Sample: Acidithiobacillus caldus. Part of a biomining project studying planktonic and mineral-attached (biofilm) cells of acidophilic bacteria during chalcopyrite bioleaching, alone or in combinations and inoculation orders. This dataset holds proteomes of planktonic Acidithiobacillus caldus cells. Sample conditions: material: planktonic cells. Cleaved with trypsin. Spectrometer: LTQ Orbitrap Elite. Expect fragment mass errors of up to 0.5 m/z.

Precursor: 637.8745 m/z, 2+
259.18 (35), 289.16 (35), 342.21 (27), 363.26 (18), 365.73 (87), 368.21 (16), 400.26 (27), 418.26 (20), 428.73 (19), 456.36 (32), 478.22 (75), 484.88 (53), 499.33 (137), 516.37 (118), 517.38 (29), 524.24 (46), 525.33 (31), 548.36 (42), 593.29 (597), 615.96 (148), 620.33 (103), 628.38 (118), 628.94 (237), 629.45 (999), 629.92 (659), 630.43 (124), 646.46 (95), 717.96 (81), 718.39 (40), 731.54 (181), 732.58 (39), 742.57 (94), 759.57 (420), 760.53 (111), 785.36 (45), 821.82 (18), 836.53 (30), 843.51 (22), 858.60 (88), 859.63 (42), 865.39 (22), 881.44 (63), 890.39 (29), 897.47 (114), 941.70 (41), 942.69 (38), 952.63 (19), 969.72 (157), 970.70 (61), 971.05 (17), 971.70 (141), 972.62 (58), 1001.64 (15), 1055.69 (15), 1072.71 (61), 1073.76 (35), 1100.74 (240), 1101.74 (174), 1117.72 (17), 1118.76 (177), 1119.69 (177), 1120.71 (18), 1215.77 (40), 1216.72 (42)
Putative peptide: RFLTQIPLMR
How sure: very strong, 99%
Chemical formula: C58H99N17O13S | Theoretical neutral mass: 1273.7329 Da | Bonds covered: 7 of 9 | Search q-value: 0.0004 | Protein match: Small ribosomal subunit protein uS5 (rpsE, A0A1E7YTW7) | Residues: 73-82 | Protein's organism: Acidithiobacillus caldus | Observed mass: 1273.734 Da | Residues whose order the peaks leave open: T4-Q5, P7-L8
Fragment assignments: 629.45 = y5, 759.57 = b6, 1100.74 = b9, 628.94 = precursor-H2O^2, 731.54 = a6, 1118.76 = y9, 969.72 = b8, 971.70 = y8, 499.33 = y4-NH3, 628.38 = b5-H2O, 516.37 = y4, 760.53 = b6+i, 646.46 = b5, 742.57 = b6-NH3, 858.60 = y7, 1072.71 = a9, 970.70 = b8+i, 972.62 = y8+i, 859.63 = y7+i, 941.70 = a8, 289.16 = y2-NH3, 517.38 = y4+i, 400.26 = b3-NH3, 952.63 = b8-NH3